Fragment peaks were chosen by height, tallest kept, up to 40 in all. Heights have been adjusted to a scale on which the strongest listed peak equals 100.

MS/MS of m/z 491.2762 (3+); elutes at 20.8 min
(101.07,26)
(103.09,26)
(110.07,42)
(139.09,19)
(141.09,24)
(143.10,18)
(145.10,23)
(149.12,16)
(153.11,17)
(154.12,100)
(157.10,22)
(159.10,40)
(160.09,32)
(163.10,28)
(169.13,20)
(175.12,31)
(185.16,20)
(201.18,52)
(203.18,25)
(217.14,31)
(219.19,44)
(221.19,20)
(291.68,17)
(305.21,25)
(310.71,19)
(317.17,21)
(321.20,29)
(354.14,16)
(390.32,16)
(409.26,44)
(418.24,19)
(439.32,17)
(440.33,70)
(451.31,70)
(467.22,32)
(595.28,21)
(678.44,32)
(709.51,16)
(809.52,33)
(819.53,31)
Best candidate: HSEIQQANLK(itraq8)
Estimated confidence: 0.99
Close rivals: nothing close
Modifications: an iTRAQ 8-plex tag on K10
Molecular formula: C56[13C]7H106N19[15N]O20
Mass error: -2.0 ppm
Share of listed intensity explained: 20%
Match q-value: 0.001
Observed mass: 1470.807 Da
Peak labels: y1+ at 451.31 | y3+ at 678.44 | b3+ at 354.14 | b4+ at 467.22 | b5+ at 595.28 | imm. Q at 101.07 | imm. H at 110.07

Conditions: The biological material was derived from Penaeus vannamei. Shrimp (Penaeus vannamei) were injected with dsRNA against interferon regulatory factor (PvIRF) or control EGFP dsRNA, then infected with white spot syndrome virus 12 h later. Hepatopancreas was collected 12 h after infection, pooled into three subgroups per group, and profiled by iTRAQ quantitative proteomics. Conditions of this sample: material: hepatopancreas; treatment: white spot syndrome virus infection; time: 12 h post infection. Protease used: trypsin. MS/MS acquired on Q Exactive HF.